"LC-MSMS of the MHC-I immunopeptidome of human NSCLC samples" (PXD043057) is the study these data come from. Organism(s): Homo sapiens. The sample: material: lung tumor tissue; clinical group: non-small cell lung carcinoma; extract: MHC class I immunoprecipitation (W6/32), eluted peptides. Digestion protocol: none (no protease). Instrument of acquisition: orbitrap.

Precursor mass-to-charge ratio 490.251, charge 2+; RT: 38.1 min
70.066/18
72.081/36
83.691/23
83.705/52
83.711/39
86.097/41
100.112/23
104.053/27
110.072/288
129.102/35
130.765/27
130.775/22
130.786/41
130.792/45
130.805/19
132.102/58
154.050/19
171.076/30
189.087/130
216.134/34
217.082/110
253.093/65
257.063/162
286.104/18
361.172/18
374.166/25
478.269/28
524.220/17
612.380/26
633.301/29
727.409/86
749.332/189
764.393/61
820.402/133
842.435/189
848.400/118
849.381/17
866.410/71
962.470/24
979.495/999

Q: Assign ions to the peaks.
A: y(1) (132.102), y(5) (612.380), y(6) (727.409), y(7) (842.435), b(2) (253.093), b(4) (524.220), b(6) (749.332), b(7) (848.400), a(7) (820.402), precursor (979.495), Imm-P (70.066), Imm-V (72.081), Imm-L/I (86.097), Imm-H (110.072)

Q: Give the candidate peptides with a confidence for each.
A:
1) HDDRPQVL, confident